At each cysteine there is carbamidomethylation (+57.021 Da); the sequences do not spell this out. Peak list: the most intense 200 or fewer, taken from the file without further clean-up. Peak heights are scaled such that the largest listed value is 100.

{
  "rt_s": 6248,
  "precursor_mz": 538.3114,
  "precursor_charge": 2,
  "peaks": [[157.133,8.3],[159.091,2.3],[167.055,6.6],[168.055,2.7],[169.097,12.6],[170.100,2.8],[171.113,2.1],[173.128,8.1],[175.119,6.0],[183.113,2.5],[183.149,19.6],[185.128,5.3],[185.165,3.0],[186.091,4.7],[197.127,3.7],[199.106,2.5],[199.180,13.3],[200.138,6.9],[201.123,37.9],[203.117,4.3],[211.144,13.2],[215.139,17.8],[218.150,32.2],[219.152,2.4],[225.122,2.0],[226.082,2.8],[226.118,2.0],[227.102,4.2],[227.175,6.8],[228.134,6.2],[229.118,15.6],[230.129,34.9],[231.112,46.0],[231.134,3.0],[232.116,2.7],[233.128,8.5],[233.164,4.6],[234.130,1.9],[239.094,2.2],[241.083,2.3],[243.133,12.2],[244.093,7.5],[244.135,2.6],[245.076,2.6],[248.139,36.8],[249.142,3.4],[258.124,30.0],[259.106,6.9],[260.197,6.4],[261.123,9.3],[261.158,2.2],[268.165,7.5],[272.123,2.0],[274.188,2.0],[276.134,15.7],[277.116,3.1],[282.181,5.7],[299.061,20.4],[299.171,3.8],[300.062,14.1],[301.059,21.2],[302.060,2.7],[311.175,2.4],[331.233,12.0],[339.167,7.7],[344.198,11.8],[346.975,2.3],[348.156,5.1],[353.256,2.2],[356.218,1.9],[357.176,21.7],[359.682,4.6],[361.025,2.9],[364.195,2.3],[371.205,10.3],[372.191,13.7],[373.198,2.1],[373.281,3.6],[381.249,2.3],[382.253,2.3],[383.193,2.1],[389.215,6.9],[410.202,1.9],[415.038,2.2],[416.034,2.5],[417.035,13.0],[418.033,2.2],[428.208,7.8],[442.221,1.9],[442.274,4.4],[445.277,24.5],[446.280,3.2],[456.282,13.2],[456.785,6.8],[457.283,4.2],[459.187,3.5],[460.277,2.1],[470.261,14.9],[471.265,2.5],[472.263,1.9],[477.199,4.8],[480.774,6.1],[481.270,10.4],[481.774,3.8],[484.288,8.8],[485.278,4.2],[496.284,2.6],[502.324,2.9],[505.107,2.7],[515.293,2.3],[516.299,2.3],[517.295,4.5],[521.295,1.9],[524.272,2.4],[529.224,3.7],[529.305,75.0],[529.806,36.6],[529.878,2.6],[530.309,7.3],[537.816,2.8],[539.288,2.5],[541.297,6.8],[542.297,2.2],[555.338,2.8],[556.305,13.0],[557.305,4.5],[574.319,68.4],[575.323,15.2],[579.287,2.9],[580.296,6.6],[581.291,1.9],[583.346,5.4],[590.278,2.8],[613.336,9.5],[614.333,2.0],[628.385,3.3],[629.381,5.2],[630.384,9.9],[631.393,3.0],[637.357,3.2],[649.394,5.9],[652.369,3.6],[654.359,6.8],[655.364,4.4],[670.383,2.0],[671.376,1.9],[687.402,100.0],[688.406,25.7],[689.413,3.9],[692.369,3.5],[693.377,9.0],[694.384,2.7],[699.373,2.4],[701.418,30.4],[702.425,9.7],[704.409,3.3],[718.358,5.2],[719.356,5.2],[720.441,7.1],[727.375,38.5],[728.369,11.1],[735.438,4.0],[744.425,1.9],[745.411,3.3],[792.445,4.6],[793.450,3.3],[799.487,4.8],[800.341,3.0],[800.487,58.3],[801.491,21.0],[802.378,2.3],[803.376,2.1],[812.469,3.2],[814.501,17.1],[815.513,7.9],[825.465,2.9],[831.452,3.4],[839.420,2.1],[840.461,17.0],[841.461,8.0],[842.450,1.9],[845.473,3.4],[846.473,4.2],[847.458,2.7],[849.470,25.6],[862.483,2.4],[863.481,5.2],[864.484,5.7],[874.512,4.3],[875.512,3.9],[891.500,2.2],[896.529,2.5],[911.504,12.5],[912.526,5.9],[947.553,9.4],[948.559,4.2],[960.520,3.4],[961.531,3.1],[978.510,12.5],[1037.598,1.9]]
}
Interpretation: QFIIENLAK - very strong
Modifications: none; Elemental formula: C50H82N12O14; Matched intensity: 53%; Bonds covered: 7 of 8; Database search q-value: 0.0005
Explained peaks:
218.150 → y(2)
331.233 → y(3)
445.277 → y(4)
574.319 → y(5)
687.402 → y(6)
800.487 → y(7)
947.553 → y(8)
276.134 → b(2)
389.215 → b(3)
200.138 → y(2)-H2O
201.123 → y(2)-NH3
556.305 → y(5)-H2O
258.124 → b(2)-H2O
259.106 → b(2)-NH3
371.205 → b(3)-H2O
372.191 → b(3)-NH3
484.288 → b(4)-H2O
485.278 → b(4)-NH3
613.336 → b(5)-H2O
727.375 → b(6)-H2O
840.461 → b(7)-H2O
911.504 → b(8)-H2O
248.139 → a(2)
529.305 → p-H2O(2+)
157.133 → int LA-CO
185.128 → int LA
199.180 → int II-CO
215.139 → int IE-CO
225.122 → int IE-H2O
226.082 → int EN-H2O
227.175 → int II
228.134 → int NL
233.164 → int FI-CO
243.133 → int IE
244.093 → int EN
261.158 → int FI
299.171 → int NLA
339.167 → int IEN-H2O
356.218 → int IIE
357.176 → int IEN
470.261 → int IIEN
219.152 → y(2) isotope
244.135 → int IE isotope
249.142 → a(2) isotope
446.280 → y(4) isotope
471.265 → int IIEN isotope
529.806 → p-H2O(2+) isotope
530.309 → p-H2O(2+) 2nd isotope
557.305 → y(5)-H2O isotope
575.323 → y(5) isotope
614.333 → b(5)-H2O isotope
688.406 → y(6) isotope
689.413 → y(6) 2nd isotope
801.491 → y(7) isotope
841.461 → b(7)-H2O isotope
948.559 → y(8) isotope

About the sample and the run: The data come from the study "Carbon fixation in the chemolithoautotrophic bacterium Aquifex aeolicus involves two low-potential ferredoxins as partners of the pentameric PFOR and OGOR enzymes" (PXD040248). The sample derives from Aquifex aeolicus. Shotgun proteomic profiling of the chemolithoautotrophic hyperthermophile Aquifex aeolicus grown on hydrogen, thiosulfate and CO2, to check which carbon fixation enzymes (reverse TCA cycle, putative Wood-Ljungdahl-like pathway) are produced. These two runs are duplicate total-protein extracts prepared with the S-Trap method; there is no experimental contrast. The sample: strain: VF5; material: cells; medium: SME mineral medium with thiosulfate under H2/CO2; time: late exponential phase; extract: total protein extract (5% SDS), S-Trap digestion. The digest was prepared with trypsin. The instrument in this experiment was Q Exactive; ions were fragmented by HCD.